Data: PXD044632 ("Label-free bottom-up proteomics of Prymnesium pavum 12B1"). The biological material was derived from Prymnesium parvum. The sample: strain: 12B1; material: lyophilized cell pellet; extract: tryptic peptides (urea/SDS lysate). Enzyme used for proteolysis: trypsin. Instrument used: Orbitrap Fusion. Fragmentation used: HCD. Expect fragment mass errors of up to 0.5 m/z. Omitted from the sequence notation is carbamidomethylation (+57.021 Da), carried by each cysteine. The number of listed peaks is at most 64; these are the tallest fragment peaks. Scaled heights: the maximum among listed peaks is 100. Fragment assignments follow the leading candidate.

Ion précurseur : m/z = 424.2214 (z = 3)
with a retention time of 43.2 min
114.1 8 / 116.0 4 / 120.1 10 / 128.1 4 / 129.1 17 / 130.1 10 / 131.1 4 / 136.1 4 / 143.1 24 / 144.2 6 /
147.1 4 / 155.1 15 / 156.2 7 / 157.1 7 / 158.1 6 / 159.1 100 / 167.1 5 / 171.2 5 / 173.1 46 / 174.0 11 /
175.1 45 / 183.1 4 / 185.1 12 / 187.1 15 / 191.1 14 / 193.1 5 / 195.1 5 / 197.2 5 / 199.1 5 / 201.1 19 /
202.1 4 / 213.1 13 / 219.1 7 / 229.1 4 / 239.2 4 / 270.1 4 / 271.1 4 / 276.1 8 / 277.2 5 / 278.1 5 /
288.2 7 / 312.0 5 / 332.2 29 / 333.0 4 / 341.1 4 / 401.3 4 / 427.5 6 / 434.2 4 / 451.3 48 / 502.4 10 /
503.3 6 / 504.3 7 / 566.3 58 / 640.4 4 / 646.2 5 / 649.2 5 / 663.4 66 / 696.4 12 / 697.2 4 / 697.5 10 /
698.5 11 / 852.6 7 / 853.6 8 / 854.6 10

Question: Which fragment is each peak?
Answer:
| m/z | ion |
|---|---|
| 175.1 | y1 +R |
| 502.4 | y4 +TII |
| 696.4 | y6 +GH |
| 852.6 | y8 +GV |
| 201.1 | b2 +AE |
| 183.1 | b2-H2O |
| 173.1 | a2 |

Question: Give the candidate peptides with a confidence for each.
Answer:
1. AESMGVGHTIIR (prob. 99%)

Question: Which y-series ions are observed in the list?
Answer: y1, y4, y6 and y8.

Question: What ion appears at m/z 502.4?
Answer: Peak m/z 502.4 -> y4: the last 4 residues (TIIR), charge 1+.

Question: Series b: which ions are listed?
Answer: b2.

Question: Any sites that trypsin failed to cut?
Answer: Zero missed sites.